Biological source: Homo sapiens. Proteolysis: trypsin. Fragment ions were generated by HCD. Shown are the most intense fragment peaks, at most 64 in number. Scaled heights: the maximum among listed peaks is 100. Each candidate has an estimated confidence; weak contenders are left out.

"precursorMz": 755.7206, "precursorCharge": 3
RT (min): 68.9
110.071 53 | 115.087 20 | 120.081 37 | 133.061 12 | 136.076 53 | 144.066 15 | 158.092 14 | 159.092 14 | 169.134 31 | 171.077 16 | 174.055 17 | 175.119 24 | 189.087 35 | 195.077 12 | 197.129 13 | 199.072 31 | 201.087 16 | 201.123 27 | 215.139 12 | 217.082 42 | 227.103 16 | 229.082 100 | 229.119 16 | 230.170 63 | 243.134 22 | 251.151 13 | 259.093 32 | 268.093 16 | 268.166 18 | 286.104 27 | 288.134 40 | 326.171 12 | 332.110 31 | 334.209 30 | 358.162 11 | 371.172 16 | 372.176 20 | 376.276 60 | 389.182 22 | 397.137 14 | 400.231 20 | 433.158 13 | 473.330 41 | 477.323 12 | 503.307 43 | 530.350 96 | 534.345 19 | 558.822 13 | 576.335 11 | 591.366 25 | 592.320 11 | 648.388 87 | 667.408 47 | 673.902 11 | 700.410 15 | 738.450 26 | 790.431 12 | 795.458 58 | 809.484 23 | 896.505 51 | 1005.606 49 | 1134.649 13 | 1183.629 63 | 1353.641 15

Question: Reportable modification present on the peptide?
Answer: Yes. To report: a TMT 6/10/11-plex tag on K19.

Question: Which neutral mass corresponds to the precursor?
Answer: 2264.140 Da, from (m/z − 1.00728) × 3.

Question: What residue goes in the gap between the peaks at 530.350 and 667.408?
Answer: Subtraction gives 137.058, which matches the residue mass of histidine (H) (137.059).

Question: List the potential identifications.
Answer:
* DTSEDIEELVEPVAAHGPK(+229.16) (prob. 99%)

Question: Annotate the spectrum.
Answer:
y3	530.350
intact tag	230.170
y1	376.276
H immonium	110.071
y8	1005.606
y4	667.408
y8^2	503.307
b2	217.082
y2	473.330
a2	189.087
SED internal	332.110
b2-H2O	199.072
y4^2	334.209
b3-H2O	286.104
y5	738.450
y6	809.484
IEE internal	372.176
PVA internal	268.166
b4	433.158
y9-H2O^2	558.822
y9	1134.649
VEP internal	326.171
y11^2	673.902
EDI internal	358.162

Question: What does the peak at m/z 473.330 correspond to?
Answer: m/z: 473.330 | Ion: y2 | Description: the last 2 residues (PK), charge 1+

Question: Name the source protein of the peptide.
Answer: 26S proteasome non-ATPase regulatory subunit 1 (PSMD1, Q99460), residues 916 to 934.